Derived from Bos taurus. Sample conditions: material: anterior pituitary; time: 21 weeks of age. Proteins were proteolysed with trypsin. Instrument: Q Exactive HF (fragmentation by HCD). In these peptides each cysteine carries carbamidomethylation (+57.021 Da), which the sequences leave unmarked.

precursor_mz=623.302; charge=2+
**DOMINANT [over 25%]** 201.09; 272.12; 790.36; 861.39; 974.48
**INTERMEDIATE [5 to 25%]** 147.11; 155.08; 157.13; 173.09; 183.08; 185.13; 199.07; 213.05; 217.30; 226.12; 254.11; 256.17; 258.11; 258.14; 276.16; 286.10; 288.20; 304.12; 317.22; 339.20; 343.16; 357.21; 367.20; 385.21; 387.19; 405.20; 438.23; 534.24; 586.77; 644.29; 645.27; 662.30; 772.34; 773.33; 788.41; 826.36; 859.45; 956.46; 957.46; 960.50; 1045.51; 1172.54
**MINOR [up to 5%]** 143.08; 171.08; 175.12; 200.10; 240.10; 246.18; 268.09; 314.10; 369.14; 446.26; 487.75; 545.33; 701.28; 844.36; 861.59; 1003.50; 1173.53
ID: EAALAQQEEEK
Conf.: firm, 99%
Mods: none | Elemental formula: C51H84N14O22 | Calculated monoisotopic mass: 1244.5885 Da | Intensity explained: 70% | Cleavages seen: 9 of 10 | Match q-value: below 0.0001 | Species: Bos taurus | Measured neutral mass: 1244.589 Da | Order not fixed by the main ion series: E1-A2
Ion assignments: 143.08 int. AA, 147.11 y(1), 157.13 int. AL-CO, 173.09 a(2), 183.08 b(2)-H2O, 185.13 int. AL, 200.10 int. AQ, 201.09 b(2), 240.10 int. QE-H2O, 254.11 b(3)-H2O, 256.17 int. AAL, 258.11 int. QE, 258.14 y(2)-H2O, 272.12 b(3), 276.16 y(2), 357.21 a(4), 367.20 b(4)-H2O, 385.21 b(4), 387.19 y(3)-H2O, 405.20 y(3), 438.23 b(5)-H2O, 487.75 y(8)^2, 534.24 y(4), 644.29 y(5)-H2O, 645.27 y(5)-NH3, 662.30 y(5), 773.33 y(6)-NH3, 790.36 y(6), 844.36 y(7)-NH3, 861.39 y(7), 956.46 y(8)-H2O, 957.46 y(8)-NH3, 974.48 y(8), 1045.51 y(9)